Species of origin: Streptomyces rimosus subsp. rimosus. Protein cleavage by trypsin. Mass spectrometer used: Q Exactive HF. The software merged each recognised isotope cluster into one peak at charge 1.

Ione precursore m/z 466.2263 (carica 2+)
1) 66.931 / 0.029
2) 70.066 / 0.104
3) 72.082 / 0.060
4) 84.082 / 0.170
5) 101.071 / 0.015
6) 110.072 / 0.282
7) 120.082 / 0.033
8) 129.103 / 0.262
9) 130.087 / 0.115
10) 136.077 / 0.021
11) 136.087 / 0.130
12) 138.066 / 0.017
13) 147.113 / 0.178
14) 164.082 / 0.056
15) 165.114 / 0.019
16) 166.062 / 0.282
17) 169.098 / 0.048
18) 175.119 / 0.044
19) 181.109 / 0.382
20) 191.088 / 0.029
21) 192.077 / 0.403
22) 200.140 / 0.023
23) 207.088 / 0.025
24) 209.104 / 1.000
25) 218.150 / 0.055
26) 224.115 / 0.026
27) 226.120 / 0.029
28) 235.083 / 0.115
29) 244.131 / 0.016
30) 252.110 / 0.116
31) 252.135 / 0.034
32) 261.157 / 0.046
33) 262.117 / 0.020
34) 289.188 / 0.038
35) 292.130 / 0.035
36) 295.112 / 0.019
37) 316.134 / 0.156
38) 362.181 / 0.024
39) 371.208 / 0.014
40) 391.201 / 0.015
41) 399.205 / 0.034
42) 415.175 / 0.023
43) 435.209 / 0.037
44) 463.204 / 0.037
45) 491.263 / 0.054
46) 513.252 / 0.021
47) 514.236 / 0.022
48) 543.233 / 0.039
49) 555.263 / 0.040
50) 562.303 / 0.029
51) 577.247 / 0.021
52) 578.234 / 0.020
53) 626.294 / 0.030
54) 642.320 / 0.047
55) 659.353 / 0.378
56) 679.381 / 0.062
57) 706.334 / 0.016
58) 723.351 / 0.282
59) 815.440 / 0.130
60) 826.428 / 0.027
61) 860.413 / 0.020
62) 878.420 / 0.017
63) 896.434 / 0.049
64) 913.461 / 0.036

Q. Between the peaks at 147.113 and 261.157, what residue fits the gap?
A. Spacing 114.044 -> asparagine (N), residue mass 114.043.

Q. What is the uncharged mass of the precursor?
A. It comes to 930.438 Da, via (m/z − 1.00728) × 2.

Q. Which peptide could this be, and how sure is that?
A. AHPAM[Oxidation]FNK
Probability: 99%

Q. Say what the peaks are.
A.
- b2, 209.104
- a2, 181.109
- y6-CH4SO, 659.353
- Imm-H, 110.072
- y6, 723.351
- y1-H2O, 129.103
- y1, 147.113
- Imm-K-NH3, 84.082
- internal PAM[Oxidation], 316.134
- y1-NH3, 130.087
- Imm-P, 70.066
- y4-CH4SO, 491.263
- internal PA, 169.098
- y2, 261.157
- y4, 555.263
- internal PAM[Oxidation]F, 463.204
- Imm-F, 120.082
- y5, 626.294
- y5-CH4SO, 562.303
- y6++, 362.181
- internal PAM[Oxidation]FN, 577.247
- y7, 860.413
- internal FN, 262.117
- internal M[Oxidation]F, 295.112
- y2-NH3, 244.131
- y6-NH3, 706.334
- y3-NH3, 391.201

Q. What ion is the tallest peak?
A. The m/z 209.104 peak is b2, meaning the first 2 residues (AH), charge 1+.

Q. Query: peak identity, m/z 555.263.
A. The peak at m/z 555.263 is y4: the last 4 residues (MFNK), charge 1+.

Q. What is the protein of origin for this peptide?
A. Ribosome-recycling factor (frr, A0ABY3YX93), residues 32 to 39.